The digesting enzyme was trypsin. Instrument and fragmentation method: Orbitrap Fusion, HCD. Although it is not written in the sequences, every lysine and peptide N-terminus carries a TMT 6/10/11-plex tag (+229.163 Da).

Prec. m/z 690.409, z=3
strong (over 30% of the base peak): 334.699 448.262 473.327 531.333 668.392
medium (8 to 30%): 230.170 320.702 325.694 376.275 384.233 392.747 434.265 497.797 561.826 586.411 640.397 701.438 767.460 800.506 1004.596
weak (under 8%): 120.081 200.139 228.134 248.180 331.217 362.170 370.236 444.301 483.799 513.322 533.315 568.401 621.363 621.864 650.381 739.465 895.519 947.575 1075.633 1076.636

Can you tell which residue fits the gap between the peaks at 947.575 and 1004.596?
The peaks are 57.021 apart, matching glycine (G) with residue mass 57.021.

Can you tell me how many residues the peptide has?
Its length is 15 residues.

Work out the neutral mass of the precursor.
Computed: 2068.205 Da. Method: (m/z − 1.00728) × 3.

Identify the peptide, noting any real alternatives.
TLSHVQVAGFVDLPK, near certain

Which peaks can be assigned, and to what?
* 376.28 = y1
* 473.33 = y2
* 586.41 = y3
* 701.44 = y4
* 800.51 = y5
* 947.58 = y6
* 1004.60 = y7
* 1075.63 = y8
* 331.22 = b1
* 444.30 = b2
* 531.33 = b3
* 668.39 = b4
* 334.70 = b4++
* 767.46 = b5
* 384.23 = b5++
* 895.52 = b6
* 448.26 = b6++
* 497.80 = b7++
* 533.32 = b8++
* 561.83 = b9++
* 568.40 = y3-H2O
* 513.32 = b3-H2O
* 650.38 = b4-H2O
* 325.69 = b4-H2O++
* 640.40 = a4
* 739.47 = a5
* 200.14 = internal-VQ-CO
* 228.13 = internal-VQ
* 362.17 = internal-FVD
* 120.08 = immonium F
* 230.17 = cleaved tag
* 1076.64 = y8 isotope

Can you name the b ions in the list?
b1, b2, b3, b4, b5, b6, b7, b8 and b9.